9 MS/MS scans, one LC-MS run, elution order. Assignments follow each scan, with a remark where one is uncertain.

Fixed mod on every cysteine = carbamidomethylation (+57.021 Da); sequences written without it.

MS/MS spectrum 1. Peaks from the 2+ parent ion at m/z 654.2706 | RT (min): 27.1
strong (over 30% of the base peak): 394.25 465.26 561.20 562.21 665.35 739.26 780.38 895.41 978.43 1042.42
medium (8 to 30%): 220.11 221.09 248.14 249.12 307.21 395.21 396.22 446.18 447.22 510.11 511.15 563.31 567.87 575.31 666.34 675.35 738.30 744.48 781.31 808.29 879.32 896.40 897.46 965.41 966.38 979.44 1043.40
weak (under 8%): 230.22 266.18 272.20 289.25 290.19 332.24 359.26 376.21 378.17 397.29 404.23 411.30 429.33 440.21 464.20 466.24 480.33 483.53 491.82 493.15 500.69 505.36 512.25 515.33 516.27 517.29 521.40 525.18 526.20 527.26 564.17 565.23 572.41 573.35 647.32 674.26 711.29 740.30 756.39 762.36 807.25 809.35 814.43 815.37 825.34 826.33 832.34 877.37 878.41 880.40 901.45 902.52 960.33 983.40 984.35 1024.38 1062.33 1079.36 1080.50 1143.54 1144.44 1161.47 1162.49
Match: QHM[Oxidation]DDLSASCK
Assignment confidence: 99%
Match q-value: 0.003
Protein: Uncharacterized protein (Bd2871, Q6MJB0)
Protein positions: 185-195
Species: Bdellovibrio bacteriovorus
Matched peaks:
mz,ion
665.35,y(6)
1042.42,y(9)
895.41,y(8)
780.38,y(7)
394.25,y(3)
465.26,y(4)
739.26,b(6)-NH3
510.11,b(4)-H2O
249.12,b(2)-NH3
248.14,b(2)-H2O
307.21,y(2)
396.22,b(3)-NH3
447.22,y(4)-H2O
1043.40,y(9) 13C
666.34,y(6) 13C
738.30,b(6)-H2O
781.31,y(7) 13C
647.32,y(6)-H2O
762.36,y(7)-H2O
877.37,y(8)-H2O
1144.44,b(10)-NH3
815.37,a(7)
376.21,y(3)-H2O
984.35,b(9)-NH3
826.33,b(7)-NH3
289.25,y(2)-H2O
466.24,y(4) 13C
983.40,b(9)-H2O
1024.38,y(9)-H2O
740.30,b(6)-NH3 13C
1162.49,y(10)-NH3
397.29,b(3)-NH3 13C
1143.54,b(10)-H2O
266.18,b(2)
825.34,b(7)-H2O
756.39,b(6)

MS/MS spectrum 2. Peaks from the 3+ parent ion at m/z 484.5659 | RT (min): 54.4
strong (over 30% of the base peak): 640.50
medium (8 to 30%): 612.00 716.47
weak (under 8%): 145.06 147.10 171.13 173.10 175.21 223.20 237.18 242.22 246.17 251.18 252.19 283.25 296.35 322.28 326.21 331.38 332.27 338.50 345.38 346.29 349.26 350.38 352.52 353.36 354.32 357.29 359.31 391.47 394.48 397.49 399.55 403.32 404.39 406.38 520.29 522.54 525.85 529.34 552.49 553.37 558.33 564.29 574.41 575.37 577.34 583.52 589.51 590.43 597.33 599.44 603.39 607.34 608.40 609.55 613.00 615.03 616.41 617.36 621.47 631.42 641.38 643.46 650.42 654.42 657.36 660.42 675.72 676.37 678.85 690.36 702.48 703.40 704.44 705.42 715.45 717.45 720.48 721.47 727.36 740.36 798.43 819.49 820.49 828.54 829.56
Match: TAGGDYVGDRDLGR
Assignment confidence: 85%
Could also be: anything else - 15%
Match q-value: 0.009
Protein: Maltoporin (lamB, Q6MNL8)
Protein positions: 372-385
Species: Bdellovibrio bacteriovorus
Matched peaks:
mz,ion
640.50,y(12)++
612.00,y(11)++
525.85,y(9)++
173.10,b(2)
583.52,y(10)++

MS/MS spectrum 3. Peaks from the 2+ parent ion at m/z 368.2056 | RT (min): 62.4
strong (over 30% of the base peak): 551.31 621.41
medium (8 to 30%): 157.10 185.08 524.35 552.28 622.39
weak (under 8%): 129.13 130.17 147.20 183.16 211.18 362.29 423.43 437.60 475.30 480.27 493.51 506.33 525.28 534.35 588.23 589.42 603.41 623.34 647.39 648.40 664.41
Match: ALADFAK
Assignment confidence: 80%
Could also be: anything else - 20%
Matched peaks:
mz,ion
551.31,y(5)
185.08,b(2)
157.10,a(2)
552.28,y(5) 13C
480.27,y(4)
647.39,y(6)-NH3
664.41,y(6)
147.20,y(1)
648.40,y(6)-NH3 13C

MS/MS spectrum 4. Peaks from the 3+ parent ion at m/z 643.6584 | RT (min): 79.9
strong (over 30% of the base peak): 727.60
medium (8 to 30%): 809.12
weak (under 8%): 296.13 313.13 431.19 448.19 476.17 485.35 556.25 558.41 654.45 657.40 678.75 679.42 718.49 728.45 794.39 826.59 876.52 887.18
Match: no confident match

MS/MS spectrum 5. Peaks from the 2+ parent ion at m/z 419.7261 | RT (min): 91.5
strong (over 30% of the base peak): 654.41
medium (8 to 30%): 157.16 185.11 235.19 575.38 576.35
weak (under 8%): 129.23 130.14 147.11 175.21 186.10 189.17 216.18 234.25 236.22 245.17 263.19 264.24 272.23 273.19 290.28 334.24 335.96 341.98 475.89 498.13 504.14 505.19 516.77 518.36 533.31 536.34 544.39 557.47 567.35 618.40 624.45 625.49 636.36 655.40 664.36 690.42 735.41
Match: AISSWFK
Assignment confidence: 30%
Could also be: anything else - 70%
Matched peaks:
mz,ion
654.41,y(5)
157.16,a(2)
185.11,b(2)
655.40,y(5) 13C
567.35,y(4)
664.36,a(6)

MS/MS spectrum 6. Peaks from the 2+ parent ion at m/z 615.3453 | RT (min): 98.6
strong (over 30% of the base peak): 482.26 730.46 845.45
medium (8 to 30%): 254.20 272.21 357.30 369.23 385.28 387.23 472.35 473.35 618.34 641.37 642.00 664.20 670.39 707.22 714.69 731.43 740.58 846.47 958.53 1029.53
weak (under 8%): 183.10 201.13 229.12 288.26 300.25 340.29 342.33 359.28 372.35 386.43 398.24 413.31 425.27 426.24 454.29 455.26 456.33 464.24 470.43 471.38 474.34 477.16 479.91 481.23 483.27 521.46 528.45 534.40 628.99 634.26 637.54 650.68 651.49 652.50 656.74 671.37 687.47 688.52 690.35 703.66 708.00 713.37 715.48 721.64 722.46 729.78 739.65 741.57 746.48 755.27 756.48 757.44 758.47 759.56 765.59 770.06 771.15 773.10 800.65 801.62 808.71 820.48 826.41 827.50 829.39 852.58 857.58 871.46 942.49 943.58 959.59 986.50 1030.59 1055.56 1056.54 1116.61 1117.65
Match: ISAIDIGSNAIR
Assignment confidence: 90%
Matched peaks:
mz,ion
845.45,y(8)
730.46,y(7)
482.26,b(5)-H2O
846.47,y(8) 13C
1029.53,y(10)
958.53,y(9)
254.20,b(3)-H2O
357.30,a(4)
731.43,y(7) 13C
473.35,y(4)
385.28,b(4)
670.39,b(7)
272.21,b(3)
472.35,a(5)
1030.59,y(10) 13C
1055.56,b(11)
483.27,b(5)-H2O 13C
959.59,y(9) 13C
288.26,y(2)
1116.61,y(11)
183.10,b(2)-H2O
359.28,y(3)
942.49,b(10)
757.44,b(8)
201.13,b(2)
1056.54,b(11) 13C
713.37,y(7)-NH3
386.43,b(4) 13C
671.37,b(7) 13C
827.50,y(8)-H2O
1117.65,y(11) 13C
871.46,b(9)
474.34,y(4) 13C

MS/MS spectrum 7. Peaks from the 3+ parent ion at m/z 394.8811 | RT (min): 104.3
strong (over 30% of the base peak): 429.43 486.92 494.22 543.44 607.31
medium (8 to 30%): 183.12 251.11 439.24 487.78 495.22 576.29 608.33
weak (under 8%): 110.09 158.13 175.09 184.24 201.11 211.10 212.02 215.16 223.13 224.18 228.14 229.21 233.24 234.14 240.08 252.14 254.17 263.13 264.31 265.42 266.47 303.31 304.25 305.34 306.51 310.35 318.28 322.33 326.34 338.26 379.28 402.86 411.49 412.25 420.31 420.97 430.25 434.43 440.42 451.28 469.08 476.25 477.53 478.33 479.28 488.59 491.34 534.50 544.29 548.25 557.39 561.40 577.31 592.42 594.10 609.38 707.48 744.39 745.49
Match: none found

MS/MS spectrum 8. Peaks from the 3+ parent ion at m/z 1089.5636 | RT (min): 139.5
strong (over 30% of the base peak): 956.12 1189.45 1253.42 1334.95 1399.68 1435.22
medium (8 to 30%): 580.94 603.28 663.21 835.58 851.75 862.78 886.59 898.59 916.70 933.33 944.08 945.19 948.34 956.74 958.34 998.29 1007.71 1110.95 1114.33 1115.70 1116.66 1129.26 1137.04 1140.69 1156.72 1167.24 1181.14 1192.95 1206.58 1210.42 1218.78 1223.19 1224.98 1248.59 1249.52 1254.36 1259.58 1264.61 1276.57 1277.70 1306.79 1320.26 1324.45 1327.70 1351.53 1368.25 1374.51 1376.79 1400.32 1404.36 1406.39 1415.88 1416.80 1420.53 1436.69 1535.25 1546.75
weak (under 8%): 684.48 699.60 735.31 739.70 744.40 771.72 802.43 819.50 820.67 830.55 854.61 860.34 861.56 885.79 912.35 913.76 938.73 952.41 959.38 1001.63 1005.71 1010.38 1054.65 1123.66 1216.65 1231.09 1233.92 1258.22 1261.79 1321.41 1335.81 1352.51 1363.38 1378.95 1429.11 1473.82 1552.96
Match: no confident match

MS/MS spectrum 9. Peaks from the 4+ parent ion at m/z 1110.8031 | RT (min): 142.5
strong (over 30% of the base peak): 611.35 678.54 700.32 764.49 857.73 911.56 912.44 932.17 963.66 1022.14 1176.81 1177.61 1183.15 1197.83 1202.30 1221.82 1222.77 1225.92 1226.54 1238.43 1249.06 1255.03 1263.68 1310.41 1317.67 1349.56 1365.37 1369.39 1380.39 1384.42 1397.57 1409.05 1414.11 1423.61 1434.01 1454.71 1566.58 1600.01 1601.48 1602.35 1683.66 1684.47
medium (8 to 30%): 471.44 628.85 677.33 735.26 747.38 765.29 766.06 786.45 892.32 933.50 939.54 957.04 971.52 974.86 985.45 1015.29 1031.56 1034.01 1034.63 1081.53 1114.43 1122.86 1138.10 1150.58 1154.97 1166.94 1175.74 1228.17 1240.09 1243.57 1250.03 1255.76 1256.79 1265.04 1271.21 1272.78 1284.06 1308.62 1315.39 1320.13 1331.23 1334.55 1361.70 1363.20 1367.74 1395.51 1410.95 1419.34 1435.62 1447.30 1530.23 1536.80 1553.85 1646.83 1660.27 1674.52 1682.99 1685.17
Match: no confident match

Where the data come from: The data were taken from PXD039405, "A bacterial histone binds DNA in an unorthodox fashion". The sample: organism: Bdellovibrio bacteriovorus; material: cells; extract: sucrose gradient top fraction (soluble cytosolic proteins); method: LTQ Orbitrap Velos, CID, 120 min stepped gradient. The sample was digested using trypsin. Fragmentation mode: CID. Fragment m/z values are accurate only to about 0.5.